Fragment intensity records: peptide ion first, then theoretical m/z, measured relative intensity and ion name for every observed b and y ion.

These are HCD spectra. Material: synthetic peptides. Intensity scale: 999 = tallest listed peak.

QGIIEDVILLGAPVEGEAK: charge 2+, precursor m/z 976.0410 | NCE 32
147.113 22 "y1"
186.087 179 "b2"
218.150 69 "y2"
299.171 547 "b3"
347.193 16 "y3"
404.214 195 "y4"
412.255 80 "b4"
533.257 189 "y5"
541.298 61 "b5"
542.306 25 "y11(2+)"
632.325 18 "y6"
656.325 109 "b6"
729.378 771 "y7"
755.393 187 "b7"
800.415 207 "y8"
857.436 999 "y9"
868.477 129 "b8"
970.520 476 "y10"
981.562 76 "b9"
1083.604 484 "y11"
1094.646 20 "b10"
1196.688 314 "y12"
1295.757 72 "y13"
1410.784 142 "y14"
1539.826 130 "y15"
1652.911 83 "y16"

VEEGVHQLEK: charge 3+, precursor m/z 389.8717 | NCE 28
147.113 712 "y1"
229.118 538 "b2"
276.155 243 "y2"
327.682 341 "y5(2+)"
377.216 66 "y6(2+)"
389.239 191 "y3"
405.727 530 "y7(2+)"
470.248 675 "y8(2+)"
517.298 257 "y4"
534.770 999 "y9(2+)"
654.357 621 "y5"
753.425 73 "y6"
810.447 387 "y7"

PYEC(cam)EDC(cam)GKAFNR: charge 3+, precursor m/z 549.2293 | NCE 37
175.119 218 "y1"
261.123 235 "b2"
289.162 173 "y2"
318.185 16 "y5(2+)"
346.696 29 "y6(2+)"
390.166 111 "b3"
426.711 338 "y7(2+)"
436.230 370 "y3"
484.224 100 "y8(2+)"
507.267 999 "y4"
548.746 92 "y9(2+)"
550.197 64 "b4"
628.761 407 "y10(2+)"
635.362 211 "y5"
692.384 557 "y6"
693.282 173 "y11(2+)"
774.814 171 "y12(2+)"
794.266 32 "b6"
852.414 547 "y7"
967.441 478 "y8"
1096.484 330 "y9"
1256.515 280 "y10"
1385.557 22 "y11"

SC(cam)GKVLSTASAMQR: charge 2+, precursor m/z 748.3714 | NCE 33
175.119 130 "y1"
248.070 261 "b2"
305.091 102 "b3"
433.186 175 "b4"
505.255 67 "y4"
532.255 448 "b5"
592.287 112 "y5"
596.329 73 "y11(2+)"
624.840 121 "y12(2+)"
645.339 108 "b6"
663.324 186 "y6"
764.372 236 "y7"
851.404 695 "y8"
964.488 999 "y9"
1063.556 674 "y10"
1191.651 43 "y11"
1248.673 183 "y12"

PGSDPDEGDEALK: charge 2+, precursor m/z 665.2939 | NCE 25
147.113 97 "y1"
155.081 93 "b2"
242.114 89 "b3"
260.197 44 "y2"
331.234 46 "y3"
357.140 999 "b4"
454.193 4 "b5"
460.277 92 "y4"
487.227 55 "y9(2+)"
544.741 10 "y10(2+)"
569.220 91 "b6"
575.304 5 "y5"
616.768 9 "y12(2+)"
632.325 75 "y6"
698.263 43 "b7"
755.284 4 "b8"
761.368 108 "y7"
870.311 66 "b9"
876.395 29 "y8"
973.447 847 "y9"
999.354 40 "b10"
1070.391 71 "b11"
1088.474 50 "y10"
1175.506 73 "y11"
1183.475 64 "b12"
1232.528 103 "y12"

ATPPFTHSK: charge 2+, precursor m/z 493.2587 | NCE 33
147.113 56 "y1"
173.092 94 "b2"
234.145 79 "y2"
358.690 284 "y6(2+)"
371.204 56 "y3"
407.216 999 "y7(2+)"
472.251 77 "y4"
619.320 110 "y5"
716.373 675 "y6"
813.425 339 "y7"

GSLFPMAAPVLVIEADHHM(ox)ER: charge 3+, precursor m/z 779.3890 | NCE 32
145.061 11 "b2"
175.119 188 "y1"
258.145 815 "b3"
304.162 59 "y2"
363.161 57 "y5(2+)"
405.213 132 "b4"
451.197 94 "y3"
577.256 76 "y9(2+)"
588.256 129 "y4"
626.791 65 "y10(2+)"
683.333 137 "y11(2+)"
725.315 417 "y5"
732.867 37 "y12(2+)"
781.393 999 "y13(2+)"
816.912 292 "y14(2+)"
840.342 109 "y6"
852.430 460 "y15(2+)"
911.379 231 "y7"
917.951 232 "y16(2+)"
966.477 843 "y17(2+)"
1040.011 48 "y18(2+)"
1040.421 290 "y8"
1084.586 37 "b11"
1153.505 391 "y9"
1252.574 263 "y10"
1365.658 146 "y11"
1464.726 32 "y12"
1561.779 352 "y13"
1632.816 35 "y14"